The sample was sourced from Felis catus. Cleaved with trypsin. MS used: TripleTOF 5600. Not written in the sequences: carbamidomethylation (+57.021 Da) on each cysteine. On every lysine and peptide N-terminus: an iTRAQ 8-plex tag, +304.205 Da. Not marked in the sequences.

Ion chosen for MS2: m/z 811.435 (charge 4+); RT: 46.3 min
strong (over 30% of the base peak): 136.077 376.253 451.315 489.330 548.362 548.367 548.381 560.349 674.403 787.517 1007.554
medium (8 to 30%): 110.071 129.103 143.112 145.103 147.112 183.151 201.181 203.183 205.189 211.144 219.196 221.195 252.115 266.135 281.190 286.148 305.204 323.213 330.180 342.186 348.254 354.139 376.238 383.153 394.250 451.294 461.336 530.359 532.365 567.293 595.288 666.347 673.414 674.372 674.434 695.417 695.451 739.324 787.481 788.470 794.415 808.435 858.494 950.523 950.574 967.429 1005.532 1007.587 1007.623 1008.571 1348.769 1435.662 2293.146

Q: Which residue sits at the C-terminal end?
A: Lysine, K.

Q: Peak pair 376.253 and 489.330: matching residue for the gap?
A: The step is 113.077; leucine or isoleucine (L/I) has residue mass 113.084 and matches it.

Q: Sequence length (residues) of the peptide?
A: Number of residues: 23.

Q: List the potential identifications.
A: AIANLYGPLMALNHMVQQDYFPK (confident)

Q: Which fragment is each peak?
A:
  110.071 immonium H
  136.077 immonium Y
  183.151 int PL-CO
  211.144 int PL
  342.186 int PLM
  348.254 a1+
  376.253 b1+
  451.315 y1+
  461.336 a2+
  489.330 b2+
  530.359 y2-H2O+
  548.367 y2+
  674.403 b4+
  695.451 y3+
  858.494 y4+
  950.574 b6+
  1007.554 b16++
  1007.587 b7+
  1348.769 b10+
  2293.146 y17+

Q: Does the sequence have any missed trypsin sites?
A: No.

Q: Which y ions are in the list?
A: y1, y2, y3, y4 and y17.